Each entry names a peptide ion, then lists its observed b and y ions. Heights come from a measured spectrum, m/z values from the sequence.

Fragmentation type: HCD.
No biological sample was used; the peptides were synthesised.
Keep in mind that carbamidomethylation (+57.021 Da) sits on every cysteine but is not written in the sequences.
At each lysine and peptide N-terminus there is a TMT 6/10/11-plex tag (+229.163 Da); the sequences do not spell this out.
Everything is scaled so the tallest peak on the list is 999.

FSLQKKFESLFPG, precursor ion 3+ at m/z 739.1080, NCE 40
{173.092, 999} y2+
{320.160, 113} y3+
{377.239, 165} b1+
{464.271, 82} b2+
{531.839, 41} b5++
{577.355, 72} b3+
{705.413, 82} b4+
{710.468, 62} b6++
{784.002, 51} b7++
{819.985, 62} y10++
{848.524, 268} b8++
{876.527, 31} y11++
{892.040, 319} b9++
{948.582, 72} b10++
{1022.116, 41} b11++

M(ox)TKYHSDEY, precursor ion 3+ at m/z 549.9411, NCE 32
{182.081, 451} y1+
{311.124, 78} y2+
{377.206, 20} b1+
{418.259, 411} b3++
{426.151, 39} y3+
{478.253, 39} b2+
{499.791, 960} b4++
{513.183, 59} y4+
{568.320, 999} b5++
{585.785, 157} y7++
{611.836, 235} b6++
{636.309, 20} y8++
{650.242, 157} y5+
{669.350, 549} b7++
{733.871, 333} b8++
{813.305, 39} y6+

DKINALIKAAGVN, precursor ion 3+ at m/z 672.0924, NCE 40
{133.061, 440} y1+
{232.129, 90} y2+
{289.151, 20} y3+
{345.197, 509} b1+
{351.731, 430} b2++
{360.188, 20} y4+
{408.273, 210} b3++
{431.225, 10} y5+
{465.295, 999} b4++
{500.813, 989} b5++
{557.355, 979} b6++
{613.897, 300} b7++
{702.455, 60} b2+
{788.483, 150} y6+
{792.526, 100} b8++
{815.539, 80} b3+
{828.045, 70} b9++
{835.540, 30} y12++
{863.563, 90} b10++
{892.074, 70} b11++
{901.567, 90} y7+
{929.582, 210} b4+
{1000.619, 100} b5+
{1014.651, 30} y8+
{1085.688, 60} y9+
{1113.703, 110} b6+
{1199.731, 20} y10+
{1226.787, 50} b7+

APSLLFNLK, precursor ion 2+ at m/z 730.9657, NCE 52
{301.207, 999} b1+
{376.276, 400} y1+
{398.260, 120} b2+
{485.292, 519} b3+
{489.360, 170} y2+
{598.376, 370} b4+
{603.403, 120} y3+
{711.460, 130} b5+
{750.471, 80} y4+
{858.529, 20} b6+
{863.555, 20} y5+

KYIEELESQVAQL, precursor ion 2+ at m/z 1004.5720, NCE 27
{260.160, 200} y2+
{331.198, 110} y3+
{430.266, 60} y4+
{558.325, 30} y5+
{587.428, 50} b1+
{617.876, 70} b6++
{645.357, 30} y6+
{682.397, 230} b7++
{725.913, 130} b8++
{750.491, 20} b2+
{789.943, 829} b9++
{839.477, 999} b10++
{863.576, 40} b3+
{874.995, 669} b11++
{939.025, 390} b12++
{992.618, 40} b4+
{1121.661, 40} b5+
{1234.745, 40} b6+
{1363.787, 50} b7+
{1450.819, 20} b8+
{1578.878, 20} b9+
{1677.946, 10} b10+

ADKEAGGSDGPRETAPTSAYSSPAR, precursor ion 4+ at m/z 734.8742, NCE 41
{175.119, 200} y1+
{301.207, 40} b1+
{343.209, 60} y3+
{387.250, 10} b3++
{416.234, 180} b2+
{430.241, 40} y4+
{451.771, 100} b4++
{487.290, 60} b5++
{515.800, 20} b6++
{517.273, 70} y5+
{518.757, 20} y10++
{533.955, 50} b12+++
{544.311, 50} b7++
{587.827, 60} b8++
{634.330, 70} b15+++
{645.341, 789} b9++
{673.851, 160} b10++
{680.336, 60} y6+
{700.364, 60} b17+++
{722.378, 20} b11++
{729.375, 110} b18+++
{751.373, 40} y7+
{753.054, 90} b19+++
{795.897, 10} y15++
{807.408, 10} b20+++
{824.408, 999} y16++
{836.419, 20} b21+++
{838.405, 90} y8+
{841.088, 50} y23+++
{879.430, 20} y24+++
{915.473, 10} b14++
{921.459, 60} b24+++
{939.453, 70} y9+
{953.948, 10} y19++
{982.459, 40} y20++
{1017.977, 50} y21++
{1036.506, 250} y10+
{1093.558, 30} b18++
{1107.543, 60} y11+
{1208.591, 70} y12+
{1289.674, 40} b9+
{1337.633, 50} y13+

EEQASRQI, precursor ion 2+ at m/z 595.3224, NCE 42
{132.102, 130} y1+
{260.160, 100} y2+
{359.213, 509} b1+
{416.262, 90} y3+
{465.746, 849} b6++
{488.255, 629} b2+
{503.294, 80} y4+
{529.775, 180} b7++
{574.331, 200} y5+
{616.314, 999} b3+
{687.351, 829} b4+
{702.389, 280} y6+
{774.383, 460} b5+
{831.432, 420} y7+

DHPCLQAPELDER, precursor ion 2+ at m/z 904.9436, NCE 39
{175.119, 380} y1+
{304.162, 999} y2+
{345.197, 919} b1+
{419.188, 40} y3+
{482.256, 519} b2+
{490.745, 60} b6++
{526.263, 60} b7++
{532.273, 90} y4+
{579.309, 20} b3+
{661.315, 20} y5+
{739.339, 60} b4+
{758.368, 180} y6+
{829.405, 110} y7+
{852.424, 90} b5+
{957.464, 50} y8+
{980.482, 150} b6+
{1051.519, 50} b7+
{1070.548, 60} y9+
{1230.578, 60} y10+
{1327.631, 260} y11+
{1464.690, 140} y12+

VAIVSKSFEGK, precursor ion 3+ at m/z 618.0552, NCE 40
{329.239, 939} b1+
{376.276, 220} y1+
{400.276, 999} b2+
{433.297, 679} y2+
{513.360, 629} b3+
{528.863, 150} b6++
{562.340, 260} y3+
{572.379, 130} b7++
{577.353, 90} y6++
{612.428, 330} b4+
{620.869, 350} y7++
{645.913, 80} b8++
{670.403, 300} y8++
{699.460, 110} b5+
{709.408, 200} y4+
{710.434, 200} b9++
{726.945, 190} y9++
{738.945, 50} b10++
{762.464, 490} y10++
{796.440, 370} y5+
{1153.698, 20} y6+
{1240.730, 80} y7+
{1339.799, 60} y8+
{1523.920, 20} y10+